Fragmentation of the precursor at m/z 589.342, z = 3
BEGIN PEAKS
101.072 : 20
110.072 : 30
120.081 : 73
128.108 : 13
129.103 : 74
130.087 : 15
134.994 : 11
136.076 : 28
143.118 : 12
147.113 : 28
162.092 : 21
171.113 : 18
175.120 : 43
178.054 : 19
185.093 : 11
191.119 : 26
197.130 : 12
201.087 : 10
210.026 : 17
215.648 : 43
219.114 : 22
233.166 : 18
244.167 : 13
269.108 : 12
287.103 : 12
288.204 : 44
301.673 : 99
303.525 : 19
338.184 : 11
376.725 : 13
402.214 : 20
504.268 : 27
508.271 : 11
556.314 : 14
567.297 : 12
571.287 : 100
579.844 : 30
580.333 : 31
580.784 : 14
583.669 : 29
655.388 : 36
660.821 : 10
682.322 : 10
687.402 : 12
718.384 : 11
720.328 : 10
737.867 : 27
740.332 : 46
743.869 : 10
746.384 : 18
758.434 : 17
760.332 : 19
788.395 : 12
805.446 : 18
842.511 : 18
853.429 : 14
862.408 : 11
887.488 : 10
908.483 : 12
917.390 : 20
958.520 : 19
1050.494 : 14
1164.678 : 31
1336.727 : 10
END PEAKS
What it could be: {"RVLGTQPLLADGDVRR": "good"}
Molecular formula: C75H132N26O23
Explained intensity: 25%
Backbone bonds with an ion: 7 of 15
Measured neutral mass: 1765.004 Da
Residues whose order the peaks leave open: V2-Q6, A10-D11, G12-D13, V14-R15
Fragment annotation: y_5(2+) = 301.67, y_3(2+) = 215.65, y_1 = 175.12, b_6 = 655.39, b_11 = 1164.68, parent-NH3(3+) = 583.67, Q immonium = 101.07, y_15(2+) = 805.45, y_10(2+) = 556.31, b_7(2+) = 376.73, y_7 = 788.40, b_13 = 1336.73

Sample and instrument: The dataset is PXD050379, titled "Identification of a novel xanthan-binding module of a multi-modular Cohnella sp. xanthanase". The origin of the sample is Cohnella sp. The sample: strain: 56 VKM B-36720; genome: JAZDQE000000000; material: culture supernatant (secretome); extract: in-gel tryptic digest. Digestion protease: trypsin. Mass spectrometer Q Exactive HF, fragmentation HCD.